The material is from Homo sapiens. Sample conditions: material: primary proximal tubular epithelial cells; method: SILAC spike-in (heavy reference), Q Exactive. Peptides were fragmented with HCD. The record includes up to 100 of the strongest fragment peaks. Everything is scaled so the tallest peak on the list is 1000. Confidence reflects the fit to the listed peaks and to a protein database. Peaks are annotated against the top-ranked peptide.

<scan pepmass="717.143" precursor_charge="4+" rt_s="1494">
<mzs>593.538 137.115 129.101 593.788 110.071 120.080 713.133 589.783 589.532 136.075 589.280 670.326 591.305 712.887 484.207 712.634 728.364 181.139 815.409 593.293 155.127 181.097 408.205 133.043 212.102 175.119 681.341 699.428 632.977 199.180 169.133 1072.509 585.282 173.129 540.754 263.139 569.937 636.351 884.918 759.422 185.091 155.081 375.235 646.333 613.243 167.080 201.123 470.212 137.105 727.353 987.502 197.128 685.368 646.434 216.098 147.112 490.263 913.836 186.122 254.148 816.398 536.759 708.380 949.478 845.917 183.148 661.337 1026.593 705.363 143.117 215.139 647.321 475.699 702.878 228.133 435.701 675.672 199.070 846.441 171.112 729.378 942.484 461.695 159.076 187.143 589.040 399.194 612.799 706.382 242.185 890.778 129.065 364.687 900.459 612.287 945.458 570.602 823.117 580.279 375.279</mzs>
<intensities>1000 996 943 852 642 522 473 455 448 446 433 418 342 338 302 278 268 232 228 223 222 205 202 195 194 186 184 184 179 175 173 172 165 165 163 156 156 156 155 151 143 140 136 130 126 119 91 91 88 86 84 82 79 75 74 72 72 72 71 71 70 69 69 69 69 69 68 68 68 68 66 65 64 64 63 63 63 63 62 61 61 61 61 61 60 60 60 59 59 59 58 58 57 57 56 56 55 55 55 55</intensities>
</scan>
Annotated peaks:
mz,ion
110.07,imm H
175.12,y1
186.12,b2
228.13,int GLG
364.69,y6++
375.24,y3
399.19,y7-H2O++
408.21,y7++
490.26,y4
536.76,y10++
591.31,y5
593.29,y11++
612.80,y12-H2O++
632.98,y17+++
661.34,y13-H2O++
670.33,y13++
675.67,y18+++
712.63,prec-H2O++++
712.89,prec-NH3++++
713.13,prec-NH3++++ isotope
727.35,y14++
728.36,y6
815.41,y7
884.92,y16++
1072.51,y10
Call: KGTLTVLKKKWENPGLGAESHTDSLR (secure, 99%)
Mods: none | Formula: C126H209N37O39 | Explained intensity: 28% | Backbone bonds with an ion: 14 of 25 | Source protein: LIM domain and actin-binding protein 1 (LIMA1, Q9UHB6) | Location: 66-91